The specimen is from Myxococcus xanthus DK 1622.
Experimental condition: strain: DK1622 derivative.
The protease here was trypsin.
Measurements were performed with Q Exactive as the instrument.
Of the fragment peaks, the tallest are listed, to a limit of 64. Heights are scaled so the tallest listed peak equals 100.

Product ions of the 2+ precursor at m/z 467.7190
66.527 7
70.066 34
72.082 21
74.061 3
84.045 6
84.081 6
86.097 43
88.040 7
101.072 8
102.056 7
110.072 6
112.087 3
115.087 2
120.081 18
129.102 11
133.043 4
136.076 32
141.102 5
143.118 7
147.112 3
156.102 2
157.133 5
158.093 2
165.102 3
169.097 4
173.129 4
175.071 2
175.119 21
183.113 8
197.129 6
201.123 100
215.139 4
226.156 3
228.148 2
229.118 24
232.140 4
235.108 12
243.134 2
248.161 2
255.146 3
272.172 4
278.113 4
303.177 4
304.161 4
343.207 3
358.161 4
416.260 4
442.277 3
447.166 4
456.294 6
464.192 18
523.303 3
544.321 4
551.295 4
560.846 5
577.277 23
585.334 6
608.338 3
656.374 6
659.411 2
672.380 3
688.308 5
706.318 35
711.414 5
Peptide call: DLEIC[+57.0215]ER, very high
Modifications: carbamidomethylation on C5 | Chemical formula: C37H63N11O15S | Calculated monoisotopic mass: 933.4226 Da | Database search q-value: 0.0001 | Protein match: Glutathione synthetase (gshB, Q1DGC3) | Taxon: Myxococcus xanthus
Annotated peaks: {"84.05": "immonium E-18", "86.10": "immonium L/I", "88.04": "a1", "102.06": "immonium E", "112.09": "immonium R-17", "133.04": "immonium C(cam)", "158.09": "y1-17", "175.12": "y1", "201.12": "a2", "215.14": "internal LE-28", "229.12": "b2", "243.13": "internal LE", "304.16": "y2", "358.16": "b3", "447.17": "y3-17", "464.19": "y3", "577.28": "y4", "688.31": "y5-18", "706.32": "y5"}
Likely co-fragmented peptide: DFQQIAGR (2+, m/z 467.74): y2 232.14, y3 303.18, y4 416.26, y5 544.32, y6 672.38